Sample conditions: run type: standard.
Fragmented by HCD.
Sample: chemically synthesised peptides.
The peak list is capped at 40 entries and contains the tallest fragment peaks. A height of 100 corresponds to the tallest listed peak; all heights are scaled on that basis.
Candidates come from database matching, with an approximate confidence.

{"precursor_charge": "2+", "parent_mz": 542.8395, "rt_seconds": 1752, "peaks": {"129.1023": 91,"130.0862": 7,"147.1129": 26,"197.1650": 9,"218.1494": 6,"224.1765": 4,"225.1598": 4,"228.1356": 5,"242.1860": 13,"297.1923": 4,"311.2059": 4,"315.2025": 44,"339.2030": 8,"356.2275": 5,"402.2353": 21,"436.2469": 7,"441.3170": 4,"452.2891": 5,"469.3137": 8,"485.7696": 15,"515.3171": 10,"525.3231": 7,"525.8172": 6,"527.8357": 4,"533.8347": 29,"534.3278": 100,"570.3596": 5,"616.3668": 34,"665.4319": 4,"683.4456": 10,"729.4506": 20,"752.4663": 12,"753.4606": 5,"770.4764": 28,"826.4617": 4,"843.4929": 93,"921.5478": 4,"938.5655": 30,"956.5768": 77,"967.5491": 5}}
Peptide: KLNLTLSPAK (confidence 99%)
Chemical formula: C49H89N13O14 | Calculated mass: 1083.6652 Da | Error: -0.7 ppm | Explained intensity: 92% | Precursor neutral mass: 1083.664 Da
Ion assignments: 147.1129: y1; 218.1494: y2; 315.2025: y3; 402.2353: y4; 515.3171: y5; 616.3668: y6; 729.4506: y7; 843.4929: y8; 956.5768: y9; 242.1860: b2; 356.2275: b3; 469.3137: b4; 570.3596: b5; 683.4456: b6; 770.4764: b7; 938.5655: b9; 129.1023: y1-H2O; 130.0862: y1-NH3; 297.1923: y3-H2O; 826.4617: y8-NH3; 224.1765: b2-H2O; 225.1598: b2-NH3; 339.2030: b3-NH3; 452.2891: b4-NH3; 665.4319: b6-H2O; 752.4663: b7-H2O; 921.5478: b9-NH3; 441.3170: a4; 533.8347: precursor-H2O 2+; 534.3278: precursor-NH3 2+; 228.1356: internal LN